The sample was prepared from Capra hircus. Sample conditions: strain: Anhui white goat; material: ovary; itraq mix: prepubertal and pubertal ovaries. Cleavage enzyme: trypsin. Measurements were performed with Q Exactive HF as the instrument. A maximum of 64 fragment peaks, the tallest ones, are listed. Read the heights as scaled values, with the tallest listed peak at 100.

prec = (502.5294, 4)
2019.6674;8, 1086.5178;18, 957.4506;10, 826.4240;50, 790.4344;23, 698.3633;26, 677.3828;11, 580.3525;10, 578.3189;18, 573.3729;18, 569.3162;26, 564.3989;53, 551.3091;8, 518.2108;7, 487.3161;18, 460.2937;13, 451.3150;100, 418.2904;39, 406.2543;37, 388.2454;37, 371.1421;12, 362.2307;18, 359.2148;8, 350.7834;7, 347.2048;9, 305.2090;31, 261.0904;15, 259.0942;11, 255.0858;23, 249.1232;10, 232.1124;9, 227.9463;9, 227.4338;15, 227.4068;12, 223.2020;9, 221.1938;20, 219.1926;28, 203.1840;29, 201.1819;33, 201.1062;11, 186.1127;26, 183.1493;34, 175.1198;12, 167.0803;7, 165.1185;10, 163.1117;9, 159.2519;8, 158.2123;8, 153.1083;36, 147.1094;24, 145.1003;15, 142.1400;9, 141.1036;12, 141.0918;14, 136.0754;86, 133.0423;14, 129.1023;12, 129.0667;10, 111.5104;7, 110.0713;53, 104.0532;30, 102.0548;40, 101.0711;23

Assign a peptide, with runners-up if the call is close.
[iTRAQ8plex]-TYEQMEFPLLK[iTRAQ8plex]
Confidence: high, 99%

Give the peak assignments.
101.0711 = Q immonium, 102.0548 = E immonium, 104.0532 = M immonium, 136.0754 = Y immonium, 305.2090 = whole tag, 406.2543 = b1, 451.3150 = y1, 551.3091 = b2-H2O, 564.3989 = y2, 569.3162 = b2, 698.3633 = b3, 826.4240 = b4, 957.4506 = b5, 1086.5178 = b6